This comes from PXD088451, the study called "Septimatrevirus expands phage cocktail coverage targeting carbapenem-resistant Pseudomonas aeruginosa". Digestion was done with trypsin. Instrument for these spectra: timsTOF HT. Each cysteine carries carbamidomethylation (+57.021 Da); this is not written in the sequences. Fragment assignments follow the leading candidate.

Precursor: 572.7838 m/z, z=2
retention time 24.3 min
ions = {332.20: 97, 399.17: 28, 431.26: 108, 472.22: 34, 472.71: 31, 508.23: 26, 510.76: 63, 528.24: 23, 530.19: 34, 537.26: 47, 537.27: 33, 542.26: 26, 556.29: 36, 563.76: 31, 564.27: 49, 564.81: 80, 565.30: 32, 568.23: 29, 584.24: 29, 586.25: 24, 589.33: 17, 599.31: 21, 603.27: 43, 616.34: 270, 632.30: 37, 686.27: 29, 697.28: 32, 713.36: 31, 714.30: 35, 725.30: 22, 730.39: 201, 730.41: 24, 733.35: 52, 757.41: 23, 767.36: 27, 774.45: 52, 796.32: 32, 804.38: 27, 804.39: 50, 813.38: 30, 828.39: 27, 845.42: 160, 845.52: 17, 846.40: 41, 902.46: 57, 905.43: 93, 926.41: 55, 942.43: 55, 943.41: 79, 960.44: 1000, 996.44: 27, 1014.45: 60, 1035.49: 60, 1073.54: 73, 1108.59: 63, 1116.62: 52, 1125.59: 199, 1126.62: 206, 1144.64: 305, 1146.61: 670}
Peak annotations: 332.20 -> y3; 431.26 -> y4; 616.34 -> y6; 730.39 -> y7; 845.42 -> y8; 960.44 -> y9; 1073.54 -> y10; 537.26 -> y10++; 586.25 -> b6; 714.30 -> b7; 813.38 -> b8; 599.31 -> y6-NH3; 713.36 -> y7-NH3; 828.39 -> y8-NH3; 942.43 -> y9-H2O; 943.41 -> y9-NH3; 472.22 -> y9-NH3++; 568.23 -> b6-H2O; 697.28 -> b7-NH3; 564.27 -> precursor-NH3++
Top hit: AIDDNGQVGQK
How sure: high, 99%
Elemental formula: C46H77N15O19; Monoisotopic mass: 1143.5520 Da